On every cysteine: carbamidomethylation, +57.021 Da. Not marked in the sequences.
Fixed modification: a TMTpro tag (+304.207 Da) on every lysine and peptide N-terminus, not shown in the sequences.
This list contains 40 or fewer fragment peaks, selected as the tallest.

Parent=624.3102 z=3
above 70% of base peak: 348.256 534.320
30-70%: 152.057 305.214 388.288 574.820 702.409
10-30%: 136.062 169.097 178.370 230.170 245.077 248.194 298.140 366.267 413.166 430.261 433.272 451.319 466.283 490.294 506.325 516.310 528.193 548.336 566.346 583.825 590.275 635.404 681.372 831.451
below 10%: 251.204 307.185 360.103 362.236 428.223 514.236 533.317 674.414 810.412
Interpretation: GATPAEDDEDKD
Confidence: very strong, 99%
Other candidates: none found
Theoretical neutral mass: 1869.9089 Da
Error: -0.1 ppm
Matched intensity: 47%
Bond coverage: 8 of 11
Protein: Elongation factor 1-delta (Eef1d, P57776)
Position in protein: 145-156
Cleavage: one end was not made by the enzyme
Identified fragments:
- int. PAE, 298.140
- cleaved tag, 305.214
- int. EDD, 360.103
- b1, 362.236
- int. PAED, 413.166
- b2, 433.272
- a3, 506.325
- b3-H2O, 516.310
- int. PAEDD, 528.193
- b3, 534.320
- y2-H2O, 548.336
- y2, 566.346
- a5, 674.414
- y3, 681.372
- b5, 702.409
- y4, 810.412
- b6, 831.451

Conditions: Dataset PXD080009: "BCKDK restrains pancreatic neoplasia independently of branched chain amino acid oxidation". The specimen is from Mus musculus. Mouse pancreas tissue from a KRAS G12D PanIN model was analysed to study the role of BCKDK and BCKDH complex loss in pancreatic neoplasia. Phosphopeptides were enriched and quantified with TMT 16-plex labelling. Recorded for this sample: material: pancreas tissue; extract: phosphopeptide enrichment (Fe-NTA). Cleaved with trypsin. MS instrument: Orbitrap Fusion Lumos | fragmentation: HCD.